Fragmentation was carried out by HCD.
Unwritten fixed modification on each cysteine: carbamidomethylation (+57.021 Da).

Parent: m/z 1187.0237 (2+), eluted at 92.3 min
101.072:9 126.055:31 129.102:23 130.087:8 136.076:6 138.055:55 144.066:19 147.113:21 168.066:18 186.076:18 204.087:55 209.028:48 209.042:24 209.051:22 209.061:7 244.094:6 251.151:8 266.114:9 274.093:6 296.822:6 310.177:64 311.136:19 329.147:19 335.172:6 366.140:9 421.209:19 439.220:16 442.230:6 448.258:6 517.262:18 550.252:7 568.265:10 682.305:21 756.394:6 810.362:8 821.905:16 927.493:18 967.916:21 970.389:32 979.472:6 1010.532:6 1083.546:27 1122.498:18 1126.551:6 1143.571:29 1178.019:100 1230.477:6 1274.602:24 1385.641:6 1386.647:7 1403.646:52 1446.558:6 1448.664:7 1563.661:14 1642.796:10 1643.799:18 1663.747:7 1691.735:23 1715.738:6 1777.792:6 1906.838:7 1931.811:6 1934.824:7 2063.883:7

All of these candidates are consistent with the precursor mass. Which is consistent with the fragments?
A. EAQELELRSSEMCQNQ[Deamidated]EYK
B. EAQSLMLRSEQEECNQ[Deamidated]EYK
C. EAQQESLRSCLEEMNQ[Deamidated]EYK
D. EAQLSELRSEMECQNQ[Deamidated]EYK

Candidate D: EAQLSELRSEMECQNQ[Deamidated]EYK. Matched b and y ions per candidate: 17 for A, 11 for B, 11 for C and 23 for D.

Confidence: 0.98
Marked peaks:
m/z 101.07: imm Q
m/z 129.10: y1-H2O
m/z 130.09: y1-NH3
m/z 136.08: imm Y
m/z 147.11: y1
m/z 244.09: NQ[Deamidated] internal
m/z 310.18: y2
m/z 311.14: b3-H2O
m/z 329.15: b3
m/z 421.21: y3-H2O
m/z 439.22: y3
m/z 442.23: b4
m/z 550.25: y4-H2O
m/z 568.27: y4
m/z 682.31: y5
m/z 810.36: y6
m/z 927.49: b8
m/z 967.92: b16 2+
m/z 970.39: y7
m/z 1122.50: y18 2+
m/z 1126.55: b10-NH3
m/z 1143.57: b10
m/z 1178.02: parent-H2O 2+
m/z 1230.48: y9
m/z 1274.60: b11
m/z 1385.64: b12-H2O
m/z 1386.65: b12-H2O isotope
m/z 1403.65: b12
m/z 1446.56: y11
m/z 1563.66: b13
m/z 1663.75: a14
m/z 1691.74: b14
m/z 1715.74: y13
m/z 1906.84: a16
m/z 1931.81: y15
m/z 1934.82: b16
m/z 2063.88: b17